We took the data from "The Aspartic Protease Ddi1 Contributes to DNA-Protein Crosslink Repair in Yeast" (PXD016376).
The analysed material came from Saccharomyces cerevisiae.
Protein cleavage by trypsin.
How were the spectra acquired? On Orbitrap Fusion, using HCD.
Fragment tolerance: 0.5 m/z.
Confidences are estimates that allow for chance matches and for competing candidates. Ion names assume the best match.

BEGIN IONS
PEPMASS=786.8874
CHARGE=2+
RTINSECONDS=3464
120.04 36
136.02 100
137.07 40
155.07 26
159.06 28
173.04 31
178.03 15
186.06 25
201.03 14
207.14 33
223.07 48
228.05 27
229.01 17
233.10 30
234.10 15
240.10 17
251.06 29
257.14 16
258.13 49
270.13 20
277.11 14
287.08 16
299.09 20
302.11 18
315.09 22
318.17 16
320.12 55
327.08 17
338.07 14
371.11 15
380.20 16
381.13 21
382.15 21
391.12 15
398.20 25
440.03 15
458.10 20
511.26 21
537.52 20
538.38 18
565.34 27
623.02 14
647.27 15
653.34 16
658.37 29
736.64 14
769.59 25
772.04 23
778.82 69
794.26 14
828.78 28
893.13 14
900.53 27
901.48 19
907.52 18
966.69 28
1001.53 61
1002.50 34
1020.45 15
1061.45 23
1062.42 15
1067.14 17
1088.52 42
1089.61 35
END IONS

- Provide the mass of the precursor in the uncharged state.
  1571.760 Da, calculated as (m/z − 1.00728) × 2.

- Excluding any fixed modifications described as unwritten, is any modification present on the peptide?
  Yes. On the peptide: a heavy SILAC label on K13.

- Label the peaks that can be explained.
  immonium F: 120.04
y1: 155.07
a2: 223.07
b2-H2O: 233.10
b2: 251.06
y2: 270.13
b3-H2O: 320.12
b3: 338.07
y3-H2O: 380.20
y3-NH3: 381.13
y3: 398.20
y4: 511.26
y5: 658.37
p-NH3++: 778.82
y7: 900.53
y7 isotope: 901.48
y8: 1001.53
y8 isotope: 1002.50
y9: 1088.52
y9 isotope: 1089.61

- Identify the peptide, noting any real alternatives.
  YSSFSTIEFLQDK[Label:13C(6)15N(2)]
ID confidence: 99%

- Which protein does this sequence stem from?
  Increased sodium tolerance protein 2 (IST2, P38250), residues 188 to 200.

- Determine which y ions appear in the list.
  y1, y2, y3, y4, y5, y7, y8 and y9.

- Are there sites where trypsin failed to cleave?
  There are none.

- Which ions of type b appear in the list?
  b2 and b3.